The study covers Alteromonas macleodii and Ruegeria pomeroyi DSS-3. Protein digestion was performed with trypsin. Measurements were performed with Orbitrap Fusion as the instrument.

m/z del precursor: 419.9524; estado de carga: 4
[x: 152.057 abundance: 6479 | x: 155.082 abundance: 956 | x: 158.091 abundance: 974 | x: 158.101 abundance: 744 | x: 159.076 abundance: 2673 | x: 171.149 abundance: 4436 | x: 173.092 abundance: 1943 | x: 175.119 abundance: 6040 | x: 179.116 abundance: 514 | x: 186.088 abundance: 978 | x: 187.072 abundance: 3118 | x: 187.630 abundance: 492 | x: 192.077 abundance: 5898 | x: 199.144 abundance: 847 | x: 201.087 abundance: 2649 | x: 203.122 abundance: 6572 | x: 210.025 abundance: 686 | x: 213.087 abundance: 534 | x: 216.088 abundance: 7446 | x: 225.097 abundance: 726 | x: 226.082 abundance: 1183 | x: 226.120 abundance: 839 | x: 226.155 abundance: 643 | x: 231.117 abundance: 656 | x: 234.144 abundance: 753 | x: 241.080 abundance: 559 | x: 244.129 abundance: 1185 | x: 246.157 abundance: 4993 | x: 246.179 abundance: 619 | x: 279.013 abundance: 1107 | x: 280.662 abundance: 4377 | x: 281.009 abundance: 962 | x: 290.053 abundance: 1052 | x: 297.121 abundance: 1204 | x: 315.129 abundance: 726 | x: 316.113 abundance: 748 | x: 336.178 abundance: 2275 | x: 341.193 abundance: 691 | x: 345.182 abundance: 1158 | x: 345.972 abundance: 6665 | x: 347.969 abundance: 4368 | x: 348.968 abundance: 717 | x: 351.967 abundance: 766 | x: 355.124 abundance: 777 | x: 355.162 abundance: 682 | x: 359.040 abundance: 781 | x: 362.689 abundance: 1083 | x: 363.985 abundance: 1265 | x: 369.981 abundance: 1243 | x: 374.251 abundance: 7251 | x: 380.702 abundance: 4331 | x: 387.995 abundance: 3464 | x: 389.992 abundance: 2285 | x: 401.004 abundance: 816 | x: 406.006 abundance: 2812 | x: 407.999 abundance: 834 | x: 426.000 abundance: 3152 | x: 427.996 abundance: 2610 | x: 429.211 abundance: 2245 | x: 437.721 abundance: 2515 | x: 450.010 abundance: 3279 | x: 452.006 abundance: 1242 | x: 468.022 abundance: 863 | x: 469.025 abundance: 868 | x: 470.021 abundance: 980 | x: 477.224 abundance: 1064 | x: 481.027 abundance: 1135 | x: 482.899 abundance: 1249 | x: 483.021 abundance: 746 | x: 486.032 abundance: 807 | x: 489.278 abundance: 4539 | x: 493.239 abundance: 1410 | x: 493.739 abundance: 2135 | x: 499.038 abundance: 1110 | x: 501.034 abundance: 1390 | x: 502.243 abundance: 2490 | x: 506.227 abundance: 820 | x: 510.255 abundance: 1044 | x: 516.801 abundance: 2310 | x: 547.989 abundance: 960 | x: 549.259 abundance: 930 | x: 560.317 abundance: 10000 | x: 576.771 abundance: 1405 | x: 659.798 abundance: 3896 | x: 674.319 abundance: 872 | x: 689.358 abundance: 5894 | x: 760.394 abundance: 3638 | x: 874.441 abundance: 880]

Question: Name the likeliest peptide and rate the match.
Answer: MVKDAEENAEADKAR
ID confidence: 0.99

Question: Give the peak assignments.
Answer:
y1-NH3: 158.091
int DA-CO: 159.076
int AE-CO: 173.092
y1: 175.119
y3-NH3 2+: 179.116
int NA: 186.088
int DA: 187.072
y3 2+: 187.630
int AE: 201.087
a2: 203.122
b2: 231.117
int KD: 244.129
y2: 246.157
y5 2+: 280.662
int ENA-H2O: 297.121
int ENA: 315.129
int DAE: 316.113
y6-H2O 2+: 336.178
y6 2+: 345.182
y3: 374.251
y7 2+: 380.702
y8-NH3 2+: 429.211
y8 2+: 437.721
y13 3+: 482.899
y4: 489.278
y9-H2O 2+: 493.239
y9 2+: 502.243
y5: 560.317
y12 2+: 659.798
b6: 674.319
y6: 689.358
y7: 760.394
y8: 874.441

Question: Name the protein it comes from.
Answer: Chaperone protein DnaK (dnaK, Q5LWJ6, Ruegeria pomeroyi), residues 510 to 524.

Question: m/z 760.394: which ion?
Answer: It is y7 at m/z 760.394: the last 7 residues (AEADKAR), charge 1+.